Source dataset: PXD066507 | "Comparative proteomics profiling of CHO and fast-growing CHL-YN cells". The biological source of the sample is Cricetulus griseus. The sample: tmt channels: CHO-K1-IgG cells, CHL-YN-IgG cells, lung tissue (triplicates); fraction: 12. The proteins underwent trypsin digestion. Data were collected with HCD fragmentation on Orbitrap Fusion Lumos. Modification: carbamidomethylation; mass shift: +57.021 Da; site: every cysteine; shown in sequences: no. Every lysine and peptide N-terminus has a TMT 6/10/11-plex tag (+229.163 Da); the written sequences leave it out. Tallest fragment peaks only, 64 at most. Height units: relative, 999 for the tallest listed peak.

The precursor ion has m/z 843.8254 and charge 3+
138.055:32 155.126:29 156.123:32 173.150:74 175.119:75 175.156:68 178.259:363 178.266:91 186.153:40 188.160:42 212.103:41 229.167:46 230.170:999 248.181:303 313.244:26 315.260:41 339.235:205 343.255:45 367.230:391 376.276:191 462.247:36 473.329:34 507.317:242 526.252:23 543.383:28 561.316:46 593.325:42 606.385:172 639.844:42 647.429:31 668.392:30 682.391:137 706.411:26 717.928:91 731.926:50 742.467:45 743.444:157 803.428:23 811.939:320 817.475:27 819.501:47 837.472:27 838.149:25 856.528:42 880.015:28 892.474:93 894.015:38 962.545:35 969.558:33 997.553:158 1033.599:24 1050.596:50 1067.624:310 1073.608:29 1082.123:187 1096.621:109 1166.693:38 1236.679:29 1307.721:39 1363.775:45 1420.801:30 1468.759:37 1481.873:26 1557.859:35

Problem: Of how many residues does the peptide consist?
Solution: It contains 16 residues.

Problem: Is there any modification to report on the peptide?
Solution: No modifications to list.

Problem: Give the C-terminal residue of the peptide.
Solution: Lysine (K)

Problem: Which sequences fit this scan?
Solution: HPELADKNVPNLHVMK
Est. probability: 99%

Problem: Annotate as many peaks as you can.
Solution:
- 376.276: y(1)
- 507.317: y(2)
- 606.385: y(3)
- 743.444: y(4)
- 856.528: y(5)
- 1067.624: y(7)
- 1166.693: y(8)
- 819.501: y(10)++
- 1033.599: y(14)++
- 1082.123: y(15)++
- 367.230: b(1)
- 593.325: b(3)
- 706.411: b(4)
- 892.474: b(6)
- 1363.775: b(8)
- 682.391: b(8)++
- 731.926: b(9)++
- 837.472: b(11)++
- 894.015: b(12)++
- 962.545: b(13)++
- 1050.596: y(7)-NH3
- 1073.608: y(15)-NH3++
- 339.235: a(1)
- 838.149: p-NH3+++
- 212.103: int. PN
- 462.247: int. PNLH
- 526.252: int. PELAD
- 561.316: int. PNLHV
- 230.170: intact tag

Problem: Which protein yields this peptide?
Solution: Small ribosomal subunit protein eS10 (I79_013631, G3HS06), residues 32 to 47 (shared; other genes: 1).